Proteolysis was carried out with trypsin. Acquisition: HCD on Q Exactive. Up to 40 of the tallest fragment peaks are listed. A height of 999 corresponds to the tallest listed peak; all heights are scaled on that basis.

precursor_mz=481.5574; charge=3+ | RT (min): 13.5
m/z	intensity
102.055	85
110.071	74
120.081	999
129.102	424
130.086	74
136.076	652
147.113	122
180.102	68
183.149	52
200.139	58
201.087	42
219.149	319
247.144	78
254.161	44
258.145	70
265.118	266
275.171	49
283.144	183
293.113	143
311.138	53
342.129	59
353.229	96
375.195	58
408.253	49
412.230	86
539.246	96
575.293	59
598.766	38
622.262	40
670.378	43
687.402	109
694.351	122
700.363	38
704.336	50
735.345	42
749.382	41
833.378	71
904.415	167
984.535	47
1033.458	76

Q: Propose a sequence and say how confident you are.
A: VFYEAEEYHQK
Conf.: 99%

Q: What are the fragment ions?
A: 102.055 E immonium, 110.071 H immonium, 120.081 F immonium, 129.102 y_1-H2O, 130.086 y_1-NH3, 136.076 Y immonium, 147.113 y_1, 201.087 int(EA), 219.149 a_2, 247.144 b_2, 258.145 y_2-NH3, 265.118 int(YE-CO), 275.171 y_2, 283.144 int(FY-CO), 293.113 int(YE), 311.138 int(FY), 412.230 y_3, 539.246 b_4, 575.293 y_4, 598.766 y_9(2+), 704.336 y_5, 833.378 y_6, 904.415 y_7, 1033.458 y_8

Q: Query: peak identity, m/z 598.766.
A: m/z 598.766 represents y_9(2+), namely the last 9 residues (YEAEEYHQK), charge 2+.

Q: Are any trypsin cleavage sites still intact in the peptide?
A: None present.

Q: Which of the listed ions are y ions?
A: y1, y2, y3, y4, y5, y6, y7, y8 and y9.

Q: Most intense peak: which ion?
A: The ion observed at m/z 120.081 is F immonium. It represents the immonium ion of phenylalanine.